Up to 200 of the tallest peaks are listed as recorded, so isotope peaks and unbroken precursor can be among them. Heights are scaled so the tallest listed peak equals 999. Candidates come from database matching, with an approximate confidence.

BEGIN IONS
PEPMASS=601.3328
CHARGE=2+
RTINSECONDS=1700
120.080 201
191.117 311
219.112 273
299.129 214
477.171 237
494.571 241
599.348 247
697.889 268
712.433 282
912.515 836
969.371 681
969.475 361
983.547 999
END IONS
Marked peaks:
* 120.080 = immonium F
* 191.117 = a2
* 219.112 = b2
* 599.348 = y5
* 712.433 = y6
* 912.515 = y8
* 983.547 = y9
Candidates: {"AFAEALEVVPR": 0.90}
PTMs: none | Molecular formula: C55H88N14O16 | Calculated mass: 1200.6503 Da | Precursor mass error: +0.6 ppm | Intensity explained: 61% | Bond coverage: 4 of 10 | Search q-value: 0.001 | Protein: CCT-theta (SS50377_13452, V6M0I9) | Position in protein: 435-445 | Neutral mass: 1200.651 Da | Residues whose order the peaks leave open: A1-F2, E4-A5, E7-R11

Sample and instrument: The origin of the sample is Spironucleus salmonicida. Sample details: extract: native anti-HA co-immunoprecipitation eluate. The peptides come from proteins digested with trypsin. Instrument for these spectra: Orbitrap Fusion Lumos.